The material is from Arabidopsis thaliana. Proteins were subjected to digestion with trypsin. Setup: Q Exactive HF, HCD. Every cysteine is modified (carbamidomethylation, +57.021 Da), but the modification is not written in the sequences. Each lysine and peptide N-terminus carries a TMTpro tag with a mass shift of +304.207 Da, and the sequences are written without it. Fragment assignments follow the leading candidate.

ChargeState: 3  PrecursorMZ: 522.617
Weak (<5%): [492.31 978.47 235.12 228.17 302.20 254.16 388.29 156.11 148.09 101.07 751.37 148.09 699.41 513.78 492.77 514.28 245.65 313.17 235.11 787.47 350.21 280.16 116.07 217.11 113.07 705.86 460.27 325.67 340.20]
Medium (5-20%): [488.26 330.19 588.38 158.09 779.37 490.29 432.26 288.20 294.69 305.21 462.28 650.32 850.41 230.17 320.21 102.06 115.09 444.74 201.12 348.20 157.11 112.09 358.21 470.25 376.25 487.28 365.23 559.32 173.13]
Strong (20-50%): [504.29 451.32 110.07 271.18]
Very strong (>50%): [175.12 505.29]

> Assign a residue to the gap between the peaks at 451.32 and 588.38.
The gap is 137.06, which matches histidine (H), residue mass 137.06.

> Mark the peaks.
101.07 -> Q immonium, 102.06 -> E immonium, 110.07 -> H immonium, 294.69 -> y2^2, 305.21 -> intact tag, 350.21 -> y3-17^2, 376.25 -> b1, 451.32 -> y1, 490.29 -> b2, 588.38 -> y2, 650.32 -> b3, 699.41 -> y3-17, 751.37 -> a4, 779.37 -> b4, 787.47 -> y4, 850.41 -> b5, 978.47 -> b6

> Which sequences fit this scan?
{"ANCEAQHK": 0.99}

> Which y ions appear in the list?
y1, y2 and y4.